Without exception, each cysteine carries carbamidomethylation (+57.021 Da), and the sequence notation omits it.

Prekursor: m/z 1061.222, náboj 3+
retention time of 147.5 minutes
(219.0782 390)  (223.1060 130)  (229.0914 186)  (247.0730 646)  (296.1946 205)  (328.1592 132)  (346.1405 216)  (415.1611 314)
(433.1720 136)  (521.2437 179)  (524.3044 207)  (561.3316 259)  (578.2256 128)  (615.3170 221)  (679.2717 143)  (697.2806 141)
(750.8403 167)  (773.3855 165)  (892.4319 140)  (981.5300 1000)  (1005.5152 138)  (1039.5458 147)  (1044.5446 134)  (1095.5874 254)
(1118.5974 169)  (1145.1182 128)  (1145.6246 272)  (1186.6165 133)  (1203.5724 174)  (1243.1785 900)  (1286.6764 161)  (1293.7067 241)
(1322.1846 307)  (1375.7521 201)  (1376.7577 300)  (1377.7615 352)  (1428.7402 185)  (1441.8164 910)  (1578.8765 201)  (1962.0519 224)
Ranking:
* DMVSYTPVVLDPNTAHPILILSEDLSSVR, probability 0.70
* DMVSYTPVVLDPNTAHPLLILSEDLSSVR, probability 0.30
Precursor neutral mass: 3180.644 Da
Peak identities, assuming the first: 981.5300: y18^2+, 1441.8164: y13, 1243.1785: y23^2+, 247.0730: b2, 219.0782: a2, 415.1611: b4-18, 1145.6246: y21^2+ isotope, 561.3316: y5, 1095.5874: y20^2+, 1293.7067: y24^2+, 1962.0519: y18, 346.1405: b3, 524.3044: int. PVVLD, 296.1946: int. PVV, 1578.8765: y14, 521.2437: int. PNTAH, 1118.5974: y10, 679.2717: b6-18, 697.2806: b6, 892.4319: y8, 1005.5152: y9, 433.1720: b4, 1145.1182: y21^2+, 578.2256: b5-18

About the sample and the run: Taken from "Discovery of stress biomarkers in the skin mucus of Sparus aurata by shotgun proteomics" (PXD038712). Sample: Sparus aurata. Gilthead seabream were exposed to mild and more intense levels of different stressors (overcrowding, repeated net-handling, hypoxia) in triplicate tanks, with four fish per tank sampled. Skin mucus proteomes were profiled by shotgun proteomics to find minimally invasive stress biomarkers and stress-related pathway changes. Conditions of this sample: material: skin mucus; treatment: hypoxia. Digestion of the proteins employed trypsin. Mass spectrometer used: Q Exactive.